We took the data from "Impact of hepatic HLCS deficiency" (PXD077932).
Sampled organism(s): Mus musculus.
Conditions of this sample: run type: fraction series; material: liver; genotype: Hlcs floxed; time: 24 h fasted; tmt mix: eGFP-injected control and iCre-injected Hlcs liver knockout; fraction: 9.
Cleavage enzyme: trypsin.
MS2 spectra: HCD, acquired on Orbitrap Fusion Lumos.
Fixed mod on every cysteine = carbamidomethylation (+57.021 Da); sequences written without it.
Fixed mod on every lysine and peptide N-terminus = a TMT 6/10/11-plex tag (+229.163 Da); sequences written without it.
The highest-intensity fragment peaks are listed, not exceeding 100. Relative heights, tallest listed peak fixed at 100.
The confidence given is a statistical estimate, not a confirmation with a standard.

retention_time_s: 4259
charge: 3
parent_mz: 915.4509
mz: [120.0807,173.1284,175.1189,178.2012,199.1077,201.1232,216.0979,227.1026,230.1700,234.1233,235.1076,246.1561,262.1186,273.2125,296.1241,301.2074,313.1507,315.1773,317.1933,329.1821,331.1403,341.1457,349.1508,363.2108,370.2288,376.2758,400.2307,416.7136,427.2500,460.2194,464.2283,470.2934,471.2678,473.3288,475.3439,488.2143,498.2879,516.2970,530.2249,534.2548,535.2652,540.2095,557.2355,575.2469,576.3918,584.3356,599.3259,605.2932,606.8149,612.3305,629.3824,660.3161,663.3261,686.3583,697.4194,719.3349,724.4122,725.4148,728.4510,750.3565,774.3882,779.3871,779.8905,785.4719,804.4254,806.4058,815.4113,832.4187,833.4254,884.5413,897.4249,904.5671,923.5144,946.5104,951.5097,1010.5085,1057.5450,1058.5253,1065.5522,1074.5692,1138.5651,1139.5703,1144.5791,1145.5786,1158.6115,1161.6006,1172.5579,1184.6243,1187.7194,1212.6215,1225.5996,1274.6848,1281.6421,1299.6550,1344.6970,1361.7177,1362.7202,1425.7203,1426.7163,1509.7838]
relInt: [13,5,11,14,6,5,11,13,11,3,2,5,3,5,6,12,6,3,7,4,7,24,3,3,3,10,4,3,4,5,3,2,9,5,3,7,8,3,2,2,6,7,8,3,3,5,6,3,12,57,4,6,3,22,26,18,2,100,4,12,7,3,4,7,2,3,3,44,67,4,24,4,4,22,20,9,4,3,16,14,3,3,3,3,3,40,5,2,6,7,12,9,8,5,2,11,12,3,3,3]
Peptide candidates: unknown
Measured neutral mass: 2743.331 Da